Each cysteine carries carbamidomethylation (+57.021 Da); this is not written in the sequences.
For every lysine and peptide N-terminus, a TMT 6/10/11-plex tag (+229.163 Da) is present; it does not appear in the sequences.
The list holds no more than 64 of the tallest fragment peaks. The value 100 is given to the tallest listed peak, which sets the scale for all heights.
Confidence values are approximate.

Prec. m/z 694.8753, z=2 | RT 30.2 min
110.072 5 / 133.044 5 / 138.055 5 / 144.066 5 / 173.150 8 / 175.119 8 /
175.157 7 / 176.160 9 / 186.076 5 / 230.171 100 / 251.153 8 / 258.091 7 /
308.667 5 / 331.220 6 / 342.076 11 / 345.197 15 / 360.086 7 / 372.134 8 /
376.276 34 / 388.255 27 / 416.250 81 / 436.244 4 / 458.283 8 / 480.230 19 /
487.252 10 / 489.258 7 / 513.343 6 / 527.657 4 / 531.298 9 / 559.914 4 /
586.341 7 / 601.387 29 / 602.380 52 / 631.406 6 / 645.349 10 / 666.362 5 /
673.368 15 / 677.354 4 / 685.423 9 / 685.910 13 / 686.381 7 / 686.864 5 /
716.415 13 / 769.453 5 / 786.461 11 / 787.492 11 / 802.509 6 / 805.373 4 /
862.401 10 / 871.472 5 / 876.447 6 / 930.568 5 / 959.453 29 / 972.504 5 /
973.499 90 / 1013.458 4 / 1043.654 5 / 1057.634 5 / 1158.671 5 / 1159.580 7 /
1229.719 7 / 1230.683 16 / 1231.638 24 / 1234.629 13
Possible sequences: {"WPCNPEK": "fairly confident"}
Mods: only the fixed ones
Formula: C57[13C]8H99N13[15N]2O16S
Calculated monoisotopic mass: 1387.7324 Da
Mass error: +2.6 ppm
Bond coverage: 4 of 6
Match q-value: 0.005
Residues the ladder does not order: N4-E6
Peak labels: y1 at 376.276 | y4 at 716.415 | y5 at 876.447 | y6 at 973.499 | y6 2+ at 487.252 | b1 at 416.250 | a1 at 388.255 | internal PCN at 372.134 | Imm-C(cam) at 133.044 | cleaved tag at 230.171

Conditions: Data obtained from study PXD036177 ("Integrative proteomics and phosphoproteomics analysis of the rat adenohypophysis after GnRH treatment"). Origin (species): Rattus norvegicus. Recorded for this sample: material: adenohypophysis; multiplexed conditions: negative control and GnRH (gonadorelin) treated. Peptides were produced with trypsin as the protease. Fragment spectra were generated by HCD and measured on Q Exactive HF.